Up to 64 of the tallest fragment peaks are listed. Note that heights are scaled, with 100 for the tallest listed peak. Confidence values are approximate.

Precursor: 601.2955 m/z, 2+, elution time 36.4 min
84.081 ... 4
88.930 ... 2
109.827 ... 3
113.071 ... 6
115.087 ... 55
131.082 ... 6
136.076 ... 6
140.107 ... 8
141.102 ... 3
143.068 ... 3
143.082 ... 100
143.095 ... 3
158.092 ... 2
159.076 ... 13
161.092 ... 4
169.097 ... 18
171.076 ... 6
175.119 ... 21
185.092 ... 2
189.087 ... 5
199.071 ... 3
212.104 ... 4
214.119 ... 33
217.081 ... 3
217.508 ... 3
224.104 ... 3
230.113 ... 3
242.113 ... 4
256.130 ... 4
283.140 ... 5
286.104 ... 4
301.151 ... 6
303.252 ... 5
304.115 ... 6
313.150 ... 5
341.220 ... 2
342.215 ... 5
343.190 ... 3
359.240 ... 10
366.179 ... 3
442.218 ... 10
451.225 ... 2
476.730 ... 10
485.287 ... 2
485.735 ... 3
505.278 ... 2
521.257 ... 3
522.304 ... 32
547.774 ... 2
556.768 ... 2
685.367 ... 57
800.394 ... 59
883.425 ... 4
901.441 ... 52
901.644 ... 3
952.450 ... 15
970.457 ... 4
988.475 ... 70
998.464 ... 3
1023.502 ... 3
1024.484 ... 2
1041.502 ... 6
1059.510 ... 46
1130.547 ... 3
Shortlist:
  AAASTDYYK[Propionyl]R (prob. 0.90)
Modified residues: propionylation on K9; Elemental formula: C53H80N14O18; Monoisotopic mass: 1200.5775 Da; Precursor error: -0.9 ppm; Intensity explained: 84%; From protein: Pyruvate dehydrogenase E1 component subunit alpha, somatic form, mitochondrial (PDHA1, P08559); Position in protein: 236-245; Order taken from the database: none
Peak labels:
- 115.087: a2
- 131.082: internal-AS-CO
- 136.076: Imm-Y
- 143.082: b2
- 158.092: y1-NH3
- 159.076: internal-AS
- 161.092: internal-ST-CO
- 171.076: internal-ST-H2O
- 175.119: y1
- 189.087: internal-ST
- 199.071: internal-TD-H2O
- 212.104: internal-AAS-H2O
- 214.119: b3
- 217.081: internal-TD
- 230.113: internal-AAS
- 283.140: b4-H2O
- 286.104: internal-STD-H2O
- 301.151: b4
- 304.115: internal-STD
- 342.215: y2-NH3
- 359.240: y2
- 442.218: y6-H2O(2+)
- 451.225: y6(2+)
- 485.735: y7-H2O(2+)
- 505.278: y3-NH3
- 521.257: y8-H2O(2+)
- 522.304: y3
- 556.768: y9-H2O(2+)
- 685.367: y4
- 800.394: y5
- 883.425: y6-H2O
- 901.441: y6
- 970.457: y7-H2O
- 988.475: y7
- 1041.502: y8-H2O
- 1059.510: y8
- 1130.547: y9

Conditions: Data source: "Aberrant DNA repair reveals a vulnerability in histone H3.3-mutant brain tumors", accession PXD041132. The sample analysed here came from Homo sapiens. Sample details: strain: U2OS; material: cells (histone gel bands from total extract). The enzyme used for digestion was trypsin. Instrument and fragmentation method: Q Exactive HF, HCD.